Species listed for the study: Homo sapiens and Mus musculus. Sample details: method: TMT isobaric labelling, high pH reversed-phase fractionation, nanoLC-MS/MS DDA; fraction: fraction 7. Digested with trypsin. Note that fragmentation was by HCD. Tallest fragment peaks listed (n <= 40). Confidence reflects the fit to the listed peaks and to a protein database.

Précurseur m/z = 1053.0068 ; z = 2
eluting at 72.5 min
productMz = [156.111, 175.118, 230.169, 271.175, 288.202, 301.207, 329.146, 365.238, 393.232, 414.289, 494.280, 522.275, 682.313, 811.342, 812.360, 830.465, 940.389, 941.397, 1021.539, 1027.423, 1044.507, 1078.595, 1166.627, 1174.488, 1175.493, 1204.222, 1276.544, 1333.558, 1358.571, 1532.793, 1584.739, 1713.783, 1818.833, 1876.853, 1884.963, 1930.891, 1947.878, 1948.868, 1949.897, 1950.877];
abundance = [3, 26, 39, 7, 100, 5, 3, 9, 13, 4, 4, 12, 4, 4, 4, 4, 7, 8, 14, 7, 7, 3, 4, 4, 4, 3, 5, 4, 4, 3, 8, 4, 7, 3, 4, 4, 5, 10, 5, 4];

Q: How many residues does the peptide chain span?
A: Length: 15 residues.

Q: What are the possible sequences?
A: [TMT6plex]-YEC[Carbamidomethyl]EESFTTLNVDIR
How sure: confident, 99%

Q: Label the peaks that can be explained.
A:
m/z 175.118: y1
m/z 288.202: y2
m/z 830.465: y7
m/z 1078.595: y9
m/z 393.232: b1
m/z 522.275: b2
m/z 811.342: b4
m/z 940.389: b5
m/z 1027.423: b6
m/z 1174.488: b7
m/z 1930.891: b14
m/z 271.175: y2-NH3
m/z 1358.571: b9-H2O
m/z 365.238: a1
m/z 494.280: a2
m/z 329.146: NVD internal
m/z 230.169: tag ion
m/z 941.397: b5 isotope
m/z 1175.493: b7 isotope

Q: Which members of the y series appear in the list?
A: y1, y2, y7 and y9.